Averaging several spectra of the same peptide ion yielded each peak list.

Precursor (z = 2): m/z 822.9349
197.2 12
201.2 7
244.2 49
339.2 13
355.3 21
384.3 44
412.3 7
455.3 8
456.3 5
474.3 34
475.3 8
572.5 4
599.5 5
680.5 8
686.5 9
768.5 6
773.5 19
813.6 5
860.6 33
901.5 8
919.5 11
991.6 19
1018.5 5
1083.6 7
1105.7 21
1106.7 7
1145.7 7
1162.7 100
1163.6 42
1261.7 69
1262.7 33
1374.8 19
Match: AAQIVGNMSSLVTEPK
Probability: 99%
Not ruled out: -
PTMs: none | Formula: C70H121N19O24S | Theoretical neutral mass: 1643.8553 Da | Explained intensity: 85% | Residues whose order the peaks leave open: A1-Q3, L11-V12, T13-E14, P15-K16
Ions assigned: 244.2 (y2) | 355.3 (y3-18) | 384.3 (b4) | 455.3 (a5) | 474.3 (y4) | 475.3 (y4 iso1) | 686.5 (y6) | 768.5 (b8-17) | 773.5 (y7) | 860.6 (y8) | 991.6 (y9) | 1105.7 (y10) | 1106.7 (y10 iso1) | 1145.7 (y11-17) | 1162.7 (y11) | 1163.6 (y11 iso1) | 1261.7 (y12) | 1262.7 (y12 iso1) | 1374.8 (y13)

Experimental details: The material is from Zea mays. Which fragmentation method? HCD. Fragments were measured at unit resolution, so match them within 0.5 m/z.